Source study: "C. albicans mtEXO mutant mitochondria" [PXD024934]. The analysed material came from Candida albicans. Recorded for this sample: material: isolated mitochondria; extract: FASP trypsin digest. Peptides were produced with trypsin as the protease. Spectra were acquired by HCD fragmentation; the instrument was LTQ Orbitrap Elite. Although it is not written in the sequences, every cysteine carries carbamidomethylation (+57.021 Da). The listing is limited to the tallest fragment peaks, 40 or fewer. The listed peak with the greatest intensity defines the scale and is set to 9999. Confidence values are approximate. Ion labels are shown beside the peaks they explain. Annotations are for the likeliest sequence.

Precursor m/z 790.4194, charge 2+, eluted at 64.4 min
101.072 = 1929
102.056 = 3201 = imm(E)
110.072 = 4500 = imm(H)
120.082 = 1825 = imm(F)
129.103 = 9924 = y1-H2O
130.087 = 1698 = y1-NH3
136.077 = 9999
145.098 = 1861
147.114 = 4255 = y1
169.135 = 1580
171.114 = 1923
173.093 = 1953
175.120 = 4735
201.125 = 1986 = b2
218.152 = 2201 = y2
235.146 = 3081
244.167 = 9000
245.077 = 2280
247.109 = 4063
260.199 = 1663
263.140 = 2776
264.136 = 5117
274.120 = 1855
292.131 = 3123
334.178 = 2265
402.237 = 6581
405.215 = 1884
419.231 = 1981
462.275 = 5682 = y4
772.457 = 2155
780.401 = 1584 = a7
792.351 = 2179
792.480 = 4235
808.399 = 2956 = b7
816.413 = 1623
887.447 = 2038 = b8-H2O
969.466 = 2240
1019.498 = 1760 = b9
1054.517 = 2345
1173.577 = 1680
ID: TVNHENIPNVPFAK (confidence 0.90)
Mods: none; Formula: C71H110N20O21; Precursor mass error: +5.6 ppm; Matched intensity: 34%; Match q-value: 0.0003; Protein: HECT-type E3 ubiquitin transferase (TOM1, A0A1D8PGT3); Location: 1130-1143; Organism: Candida albicans